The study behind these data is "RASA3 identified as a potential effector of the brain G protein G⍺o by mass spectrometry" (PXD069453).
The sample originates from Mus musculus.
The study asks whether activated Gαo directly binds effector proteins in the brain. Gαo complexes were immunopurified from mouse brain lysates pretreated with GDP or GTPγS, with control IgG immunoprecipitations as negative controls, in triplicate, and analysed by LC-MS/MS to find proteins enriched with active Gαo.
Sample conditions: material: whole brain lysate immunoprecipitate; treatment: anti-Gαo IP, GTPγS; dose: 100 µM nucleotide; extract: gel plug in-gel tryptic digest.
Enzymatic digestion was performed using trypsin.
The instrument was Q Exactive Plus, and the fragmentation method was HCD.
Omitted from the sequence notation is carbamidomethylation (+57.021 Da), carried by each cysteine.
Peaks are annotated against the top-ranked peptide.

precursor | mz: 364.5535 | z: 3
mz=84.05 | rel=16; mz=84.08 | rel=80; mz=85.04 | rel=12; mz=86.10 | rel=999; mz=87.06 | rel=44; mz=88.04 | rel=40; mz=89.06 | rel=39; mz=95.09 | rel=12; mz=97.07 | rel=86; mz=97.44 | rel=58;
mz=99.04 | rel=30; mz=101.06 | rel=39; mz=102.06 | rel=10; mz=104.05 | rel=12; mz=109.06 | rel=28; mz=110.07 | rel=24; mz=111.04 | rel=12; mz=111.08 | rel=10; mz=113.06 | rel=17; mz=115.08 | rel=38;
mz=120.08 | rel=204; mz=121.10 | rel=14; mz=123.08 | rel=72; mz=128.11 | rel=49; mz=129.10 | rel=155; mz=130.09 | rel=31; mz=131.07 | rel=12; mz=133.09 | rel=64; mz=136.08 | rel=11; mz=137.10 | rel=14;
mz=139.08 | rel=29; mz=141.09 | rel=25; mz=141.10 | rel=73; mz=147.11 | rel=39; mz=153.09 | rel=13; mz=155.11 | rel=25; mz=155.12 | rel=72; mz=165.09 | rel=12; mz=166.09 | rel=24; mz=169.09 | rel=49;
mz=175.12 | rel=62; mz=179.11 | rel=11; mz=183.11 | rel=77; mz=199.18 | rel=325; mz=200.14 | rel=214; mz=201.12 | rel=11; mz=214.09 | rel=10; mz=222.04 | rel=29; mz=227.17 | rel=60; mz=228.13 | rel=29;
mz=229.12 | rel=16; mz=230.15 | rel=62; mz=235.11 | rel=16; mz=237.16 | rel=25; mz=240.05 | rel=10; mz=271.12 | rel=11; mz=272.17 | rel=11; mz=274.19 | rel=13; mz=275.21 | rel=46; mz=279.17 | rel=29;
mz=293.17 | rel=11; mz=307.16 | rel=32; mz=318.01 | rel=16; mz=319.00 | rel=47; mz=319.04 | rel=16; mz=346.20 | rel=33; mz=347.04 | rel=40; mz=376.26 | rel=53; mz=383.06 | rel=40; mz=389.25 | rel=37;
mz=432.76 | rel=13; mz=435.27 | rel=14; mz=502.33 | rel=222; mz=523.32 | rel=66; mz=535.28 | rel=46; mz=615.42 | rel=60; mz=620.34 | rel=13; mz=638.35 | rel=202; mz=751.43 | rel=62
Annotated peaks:
ion	m/z
K-NH3 immonium	84.08
L/I immonium	86.10
a1	87.06
D immonium	88.04
F immonium	120.08
y1-H2O	129.10
y1-NH3	130.09
y1	147.11
int. IL-CO	199.18
a2	200.14
int. ID-CO	201.12
int. IL	227.17
b2	228.13
int. ID	229.12
int. TK	230.15
y2	275.21
y3	376.26
y7²⁺	432.76
y4	523.32
y5-H2O	620.34
y5	638.35
y6	751.43
Proposed sequence: NILIDFTKK - 99%
Intensity explained: 59%
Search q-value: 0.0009
Precursor neutral mass: 1090.639 Da
Residues whose order the peaks leave open: N1-I2